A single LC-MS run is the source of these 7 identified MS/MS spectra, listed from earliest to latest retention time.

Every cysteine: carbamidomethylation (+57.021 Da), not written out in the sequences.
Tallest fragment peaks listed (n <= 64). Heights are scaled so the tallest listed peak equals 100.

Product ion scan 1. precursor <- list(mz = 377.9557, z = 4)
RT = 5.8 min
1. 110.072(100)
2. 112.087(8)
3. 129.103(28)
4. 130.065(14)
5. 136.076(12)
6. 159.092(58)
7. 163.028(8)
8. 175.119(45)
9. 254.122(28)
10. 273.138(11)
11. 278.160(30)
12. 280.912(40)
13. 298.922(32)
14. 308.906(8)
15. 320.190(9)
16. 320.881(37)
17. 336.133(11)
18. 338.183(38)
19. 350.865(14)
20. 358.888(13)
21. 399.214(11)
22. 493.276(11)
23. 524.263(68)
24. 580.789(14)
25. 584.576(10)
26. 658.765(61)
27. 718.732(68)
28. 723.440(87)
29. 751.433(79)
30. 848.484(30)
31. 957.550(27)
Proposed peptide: RQNRPVPHWYR [99%]
Elemental formula: C68H101N25O15
Calculated monoisotopic mass: 1507.7909 Da
Labelled peaks: 175.119 y1 +R, 338.183 y2 +Y, 524.263 y3 +W, 399.214 b3 +RQN, 278.160 b4²⁺ +R, 751.433 b6 +PV, 848.484 b7 +P, 493.276 b8²⁺ +H, 254.122 y3-NH3²⁺, 723.440 a6, 110.072 immonium H, 112.087 immonium R-NH3, 136.076 immonium Y, 159.092 immonium W

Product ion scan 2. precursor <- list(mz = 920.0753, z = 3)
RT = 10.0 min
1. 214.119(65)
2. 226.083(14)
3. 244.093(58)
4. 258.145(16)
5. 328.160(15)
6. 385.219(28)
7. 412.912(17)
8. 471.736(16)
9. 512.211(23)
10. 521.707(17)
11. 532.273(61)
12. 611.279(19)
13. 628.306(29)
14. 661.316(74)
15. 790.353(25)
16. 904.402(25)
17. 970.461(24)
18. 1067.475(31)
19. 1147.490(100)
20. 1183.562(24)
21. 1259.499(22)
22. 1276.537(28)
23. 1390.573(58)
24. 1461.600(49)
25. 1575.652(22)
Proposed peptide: GNDKNVENVNVNANENENEEEQQK [90%]
Elemental formula: C108H172N36O49
Calculated monoisotopic mass: 2757.2074 Da
Labelled peaks: 532.273 y4, 661.316 y5 +E, 790.353 y6 +E, 904.402 y7 +N, 1147.490 y9 +NE, 1276.537 y10 +E, 1390.573 y11 +N, 1461.600 y12 +A, 1575.652 y13 +N, 628.306 b6, 970.461 b9 +ENV, 1183.562 b11 +NV, 258.145 y2-NH3, 385.219 y3-H2O, 1259.499 y10-NH3, 512.211 b5-NH3, 611.279 b6-NH3, 1067.475 b10-NH3, 214.119 NV internal, 226.083 EN-H2O internal, 244.093 EN internal, 328.160 NVN internal

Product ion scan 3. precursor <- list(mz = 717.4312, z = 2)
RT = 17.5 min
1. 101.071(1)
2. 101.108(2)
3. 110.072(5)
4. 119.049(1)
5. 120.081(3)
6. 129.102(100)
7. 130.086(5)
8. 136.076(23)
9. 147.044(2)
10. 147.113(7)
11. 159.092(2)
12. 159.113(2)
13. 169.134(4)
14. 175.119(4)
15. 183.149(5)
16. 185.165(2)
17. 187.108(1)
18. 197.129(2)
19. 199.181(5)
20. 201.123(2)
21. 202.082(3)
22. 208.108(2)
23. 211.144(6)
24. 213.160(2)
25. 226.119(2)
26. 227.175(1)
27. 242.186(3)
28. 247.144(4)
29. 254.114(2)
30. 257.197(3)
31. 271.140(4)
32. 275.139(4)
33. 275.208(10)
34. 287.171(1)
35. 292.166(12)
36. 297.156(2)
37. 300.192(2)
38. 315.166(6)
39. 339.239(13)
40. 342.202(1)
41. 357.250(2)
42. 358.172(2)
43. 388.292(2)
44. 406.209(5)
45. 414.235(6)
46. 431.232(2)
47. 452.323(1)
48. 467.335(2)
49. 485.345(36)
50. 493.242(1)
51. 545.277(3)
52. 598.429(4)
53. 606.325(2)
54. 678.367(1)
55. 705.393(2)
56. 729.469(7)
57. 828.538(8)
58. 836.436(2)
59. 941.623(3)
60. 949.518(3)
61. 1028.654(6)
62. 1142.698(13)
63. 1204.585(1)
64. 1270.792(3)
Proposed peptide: YKNSLVMIPLKK [99%]
Elemental formula: C67H116N16O16S
Calculated monoisotopic mass: 1432.8476 Da
Labelled peaks: 147.113 y1 +K, 275.208 y2 +K, 388.292 y3 +L, 485.345 y4 +P, 598.429 y5 +I, 729.469 y6 +M, 828.538 y7 +V, 941.623 y8 +L, 1028.654 y9 +S, 1142.698 y10 +N, 1270.792 y11 +K, 292.166 b2 +YK, 406.209 b3 +N, 493.242 b4 +S, 606.325 b5 +L, 705.393 b6 +V, 836.436 b7 +M, 949.518 b8 +I, 129.102 y1-H2O, 130.086 y1-NH3, 257.197 y2-H2O, 467.335 y4-H2O, 275.139 b2-NH3, 183.149 IP-CO internal, 185.165 LV-CO internal, 201.123 SL internal, 202.082 NS internal, 211.144 IP internal, 213.160 LV internal, 242.186 LK internal, 297.156 NSL-H2O internal, 300.192 SLV internal, 315.166 NSL internal, 339.239 PLK internal, 414.235 NSLV internal, 431.232 SLVM internal, 452.323 IPLK internal, 101.108 immonium K, 136.076 immonium Y

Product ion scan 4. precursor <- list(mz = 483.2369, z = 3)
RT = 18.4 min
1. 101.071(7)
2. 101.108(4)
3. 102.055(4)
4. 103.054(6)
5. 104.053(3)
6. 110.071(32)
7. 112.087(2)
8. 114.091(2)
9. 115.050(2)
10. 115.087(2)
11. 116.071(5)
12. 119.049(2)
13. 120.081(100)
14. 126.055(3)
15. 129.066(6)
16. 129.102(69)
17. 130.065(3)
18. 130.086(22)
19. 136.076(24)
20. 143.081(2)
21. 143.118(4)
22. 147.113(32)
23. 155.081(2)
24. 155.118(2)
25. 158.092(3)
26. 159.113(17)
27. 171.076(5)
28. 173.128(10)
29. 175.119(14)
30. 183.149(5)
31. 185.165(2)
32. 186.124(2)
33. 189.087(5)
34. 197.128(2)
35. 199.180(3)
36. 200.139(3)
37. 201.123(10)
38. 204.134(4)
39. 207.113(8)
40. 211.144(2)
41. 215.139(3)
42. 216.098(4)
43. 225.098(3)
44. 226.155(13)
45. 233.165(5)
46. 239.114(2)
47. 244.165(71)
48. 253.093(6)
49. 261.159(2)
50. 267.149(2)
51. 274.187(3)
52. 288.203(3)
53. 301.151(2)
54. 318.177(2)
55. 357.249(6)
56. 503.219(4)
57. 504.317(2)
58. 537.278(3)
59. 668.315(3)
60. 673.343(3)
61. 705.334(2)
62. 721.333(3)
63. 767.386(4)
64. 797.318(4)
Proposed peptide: TNDHTNNFFIPK [99%]
Elemental formula: C65H94N18O20
Calculated monoisotopic mass: 1446.6892 Da
Labelled peaks: 147.113 y1 +K, 244.165 y2 +P, 357.249 y3 +I, 504.317 y4 +F, 216.098 b2 +TN, 797.318 b7, 129.102 y1-H2O, 130.086 y1-NH3, 226.155 y2-H2O, 183.149 IP-CO internal, 211.144 IP internal, 225.098 DH-CO internal, 233.165 FI-CO internal, 239.114 HT internal, 253.093 DH internal, 261.159 FI internal, 101.108 immonium K, 110.071 immonium H, 120.081 immonium F

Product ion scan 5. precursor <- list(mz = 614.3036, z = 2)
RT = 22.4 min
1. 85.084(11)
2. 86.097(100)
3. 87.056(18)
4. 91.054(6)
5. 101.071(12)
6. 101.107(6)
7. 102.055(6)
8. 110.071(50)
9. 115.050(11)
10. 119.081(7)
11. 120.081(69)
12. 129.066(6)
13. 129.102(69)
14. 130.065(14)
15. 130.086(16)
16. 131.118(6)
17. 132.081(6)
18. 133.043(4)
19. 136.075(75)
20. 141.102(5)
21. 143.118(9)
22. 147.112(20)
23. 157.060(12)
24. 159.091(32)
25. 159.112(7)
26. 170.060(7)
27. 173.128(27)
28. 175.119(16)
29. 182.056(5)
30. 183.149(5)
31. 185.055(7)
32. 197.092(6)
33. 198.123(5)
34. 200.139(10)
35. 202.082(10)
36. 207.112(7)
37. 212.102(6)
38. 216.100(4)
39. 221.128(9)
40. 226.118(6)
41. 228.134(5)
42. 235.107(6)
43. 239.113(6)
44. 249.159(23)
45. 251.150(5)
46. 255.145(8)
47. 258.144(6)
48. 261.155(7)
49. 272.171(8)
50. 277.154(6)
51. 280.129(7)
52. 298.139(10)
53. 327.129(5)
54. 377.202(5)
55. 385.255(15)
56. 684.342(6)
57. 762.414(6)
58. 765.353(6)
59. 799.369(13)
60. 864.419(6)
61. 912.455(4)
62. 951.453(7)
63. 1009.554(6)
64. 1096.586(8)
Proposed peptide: YLSVFNDQNK [99%]
Elemental formula: C55H82N14O18
Calculated monoisotopic mass: 1226.5932 Da
Labelled peaks: 147.112 y1 +K, 261.155 y2 +N, 765.353 y6, 864.419 y7 +V, 951.453 y8 +S, 277.154 b2 +YL, 129.102 y1-H2O, 130.086 y1-NH3, 249.159 a2, 86.097 immonium L/I, 87.056 immonium N, 101.071 immonium Q, 101.107 immonium K, 120.081 immonium F, 136.075 immonium Y

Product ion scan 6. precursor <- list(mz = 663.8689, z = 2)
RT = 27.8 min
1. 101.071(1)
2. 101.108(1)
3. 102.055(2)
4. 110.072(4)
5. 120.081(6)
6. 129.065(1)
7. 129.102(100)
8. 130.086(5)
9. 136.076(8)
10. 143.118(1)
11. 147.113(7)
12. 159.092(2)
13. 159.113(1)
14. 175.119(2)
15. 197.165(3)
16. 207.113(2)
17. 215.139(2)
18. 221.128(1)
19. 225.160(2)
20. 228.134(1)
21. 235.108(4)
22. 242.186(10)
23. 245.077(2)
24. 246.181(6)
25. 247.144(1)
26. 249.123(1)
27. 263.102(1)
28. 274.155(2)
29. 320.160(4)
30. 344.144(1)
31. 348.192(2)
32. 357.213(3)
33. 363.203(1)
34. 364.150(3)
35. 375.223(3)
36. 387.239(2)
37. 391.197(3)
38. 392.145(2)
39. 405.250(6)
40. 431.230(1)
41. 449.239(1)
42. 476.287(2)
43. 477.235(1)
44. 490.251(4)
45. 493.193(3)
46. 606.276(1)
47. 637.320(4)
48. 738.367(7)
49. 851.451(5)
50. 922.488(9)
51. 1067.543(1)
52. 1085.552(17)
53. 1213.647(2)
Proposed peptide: LKYALTFDEVK [99%]
Elemental formula: C63H99N13O18
Calculated monoisotopic mass: 1325.7231 Da
Labelled peaks: 147.113 y1 +K, 246.181 y2 +V, 375.223 y3 +E, 490.251 y4 +D, 637.320 y5 +F, 738.367 y6 +T, 851.451 y7 +L, 922.488 y8 +A, 1085.552 y9 +Y, 1213.647 y10 +K, 242.186 b2 +LK, 405.250 b3 +Y, 476.287 b4 +A, 129.102 y1-H2O, 130.086 y1-NH3, 357.213 y3-H2O, 1067.543 y9-H2O, 225.160 b2-NH3, 387.239 b3-H2O, 207.113 YA-CO internal, 215.139 LT internal, 221.128 TF-CO internal, 235.108 YA internal, 245.077 DE internal, 249.123 TF internal, 263.102 FD internal, 344.144 DEV internal, 348.192 YAL internal, 363.203 KYA internal, 364.150 TFD internal, 392.145 FDE internal, 449.239 YALT internal, 477.235 LTFD internal, 493.193 TFDE internal, 101.108 immonium K, 102.055 immonium E, 120.081 immonium F, 136.076 immonium Y

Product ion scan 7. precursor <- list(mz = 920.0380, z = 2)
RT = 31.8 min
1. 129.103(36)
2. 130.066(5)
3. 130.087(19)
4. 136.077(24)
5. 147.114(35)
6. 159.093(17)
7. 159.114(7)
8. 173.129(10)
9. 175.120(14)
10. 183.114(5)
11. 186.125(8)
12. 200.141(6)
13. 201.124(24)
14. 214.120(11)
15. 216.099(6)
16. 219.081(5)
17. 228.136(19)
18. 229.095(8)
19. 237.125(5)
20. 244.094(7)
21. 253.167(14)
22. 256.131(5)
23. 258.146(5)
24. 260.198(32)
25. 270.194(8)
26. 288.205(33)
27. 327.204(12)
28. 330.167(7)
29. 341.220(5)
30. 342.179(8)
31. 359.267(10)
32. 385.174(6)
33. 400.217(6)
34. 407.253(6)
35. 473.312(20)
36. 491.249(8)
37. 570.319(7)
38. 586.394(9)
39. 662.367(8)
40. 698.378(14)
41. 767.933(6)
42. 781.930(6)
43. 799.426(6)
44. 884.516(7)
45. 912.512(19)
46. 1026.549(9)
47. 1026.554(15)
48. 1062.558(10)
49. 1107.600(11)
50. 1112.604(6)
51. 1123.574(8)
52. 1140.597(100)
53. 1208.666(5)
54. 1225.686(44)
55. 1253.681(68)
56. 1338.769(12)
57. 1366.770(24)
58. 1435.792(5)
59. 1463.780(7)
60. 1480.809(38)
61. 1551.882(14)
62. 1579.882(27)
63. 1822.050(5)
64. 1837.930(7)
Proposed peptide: LRHYQTINNIINVLK [90%]
Elemental formula: C83H139N25O22
Calculated monoisotopic mass: 1838.0527 Da
Labelled peaks: 147.114 y1 +K, 260.198 y2 +L, 359.267 y3 +V, 473.312 y4 +N, 586.394 y5 +I, 270.194 b2 +LR, 407.253 b3 +H, 570.319 b4 +Y, 698.378 b5 +Q, 799.426 b6 +T, 912.512 b7 +I, 1026.549 b8 +N, 1140.597 b9 +N, 1253.681 b10 +I, 1366.770 b11 +I, 1480.809 b12 +N, 1579.882 b13 +V, 129.103 y1-H2O, 130.087 y1-NH3, 1551.882 y13-H2O, 253.167 b2-NH3, 1123.574 b9-NH3, 1463.780 b12-NH3, 781.930 b13-NH3²⁺, 884.516 a7, 1112.604 a9, 1225.686 a10, 1338.769 a11, 186.125 NV-CO internal, 200.141 IN-CO internal, 214.120 NV internal, 228.136 IN internal, 229.095 NN internal, 327.204 INV internal, 341.220 NII internal, 342.179 INN internal, 136.077 immonium Y

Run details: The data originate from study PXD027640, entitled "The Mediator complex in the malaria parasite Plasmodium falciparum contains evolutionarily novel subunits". Species sampled: Plasmodium falciparum 3D7. The study asks whether Plasmodium falciparum has a Mediator complex. It identifies interaction partners of the conserved Mediator subunit PfMed31 by co-immunoprecipitation of HA-tagged PfMed31 from parasites, followed by mass spectrometry. Only one pull-down run is deposited. Experimental condition: strain: 3D7; genotype: PfMed31 HA-tagged; treatment: bait: PfMed31-HA. Digested with trypsin. Instrument = Q Exactive.